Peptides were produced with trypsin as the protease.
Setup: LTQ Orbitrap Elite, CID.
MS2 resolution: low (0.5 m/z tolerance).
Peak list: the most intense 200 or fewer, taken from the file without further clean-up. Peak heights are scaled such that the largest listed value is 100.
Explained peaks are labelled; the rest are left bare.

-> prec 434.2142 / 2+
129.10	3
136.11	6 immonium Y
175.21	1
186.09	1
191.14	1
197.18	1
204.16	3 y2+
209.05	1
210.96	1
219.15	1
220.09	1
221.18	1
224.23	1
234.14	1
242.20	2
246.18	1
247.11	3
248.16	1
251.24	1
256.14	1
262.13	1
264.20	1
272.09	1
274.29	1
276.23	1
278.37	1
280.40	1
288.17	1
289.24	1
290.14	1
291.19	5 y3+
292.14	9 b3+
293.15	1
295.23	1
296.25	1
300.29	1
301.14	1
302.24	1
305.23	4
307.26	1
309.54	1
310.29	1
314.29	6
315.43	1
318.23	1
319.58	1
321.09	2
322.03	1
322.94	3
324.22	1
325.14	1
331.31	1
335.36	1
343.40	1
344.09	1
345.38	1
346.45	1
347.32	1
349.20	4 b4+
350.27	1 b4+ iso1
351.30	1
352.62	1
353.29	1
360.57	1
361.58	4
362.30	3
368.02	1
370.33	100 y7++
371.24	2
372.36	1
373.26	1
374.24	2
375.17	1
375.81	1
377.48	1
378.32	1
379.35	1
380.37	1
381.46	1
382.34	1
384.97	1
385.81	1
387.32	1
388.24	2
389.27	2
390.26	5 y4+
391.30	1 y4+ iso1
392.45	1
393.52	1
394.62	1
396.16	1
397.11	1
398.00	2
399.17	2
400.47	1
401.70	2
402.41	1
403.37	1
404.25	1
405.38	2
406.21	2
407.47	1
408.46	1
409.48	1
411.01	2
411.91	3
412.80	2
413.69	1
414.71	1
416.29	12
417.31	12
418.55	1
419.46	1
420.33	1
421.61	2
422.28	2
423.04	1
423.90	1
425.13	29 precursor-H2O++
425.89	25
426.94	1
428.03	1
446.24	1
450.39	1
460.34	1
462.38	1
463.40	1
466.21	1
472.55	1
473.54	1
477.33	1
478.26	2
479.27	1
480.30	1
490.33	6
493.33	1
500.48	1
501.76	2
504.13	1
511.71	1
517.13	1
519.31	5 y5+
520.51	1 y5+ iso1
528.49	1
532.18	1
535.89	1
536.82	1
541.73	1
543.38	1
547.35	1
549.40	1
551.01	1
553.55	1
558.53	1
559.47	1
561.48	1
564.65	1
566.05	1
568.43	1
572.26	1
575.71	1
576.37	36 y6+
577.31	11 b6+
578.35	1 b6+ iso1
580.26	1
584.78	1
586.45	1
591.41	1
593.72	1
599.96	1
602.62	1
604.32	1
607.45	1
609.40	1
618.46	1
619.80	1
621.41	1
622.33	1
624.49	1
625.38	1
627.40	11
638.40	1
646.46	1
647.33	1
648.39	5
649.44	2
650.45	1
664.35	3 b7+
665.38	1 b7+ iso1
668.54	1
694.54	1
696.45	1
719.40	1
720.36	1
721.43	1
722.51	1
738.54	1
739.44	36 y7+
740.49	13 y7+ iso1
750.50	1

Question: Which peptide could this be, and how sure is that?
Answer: GAYGEVSGK
Certainty: 99%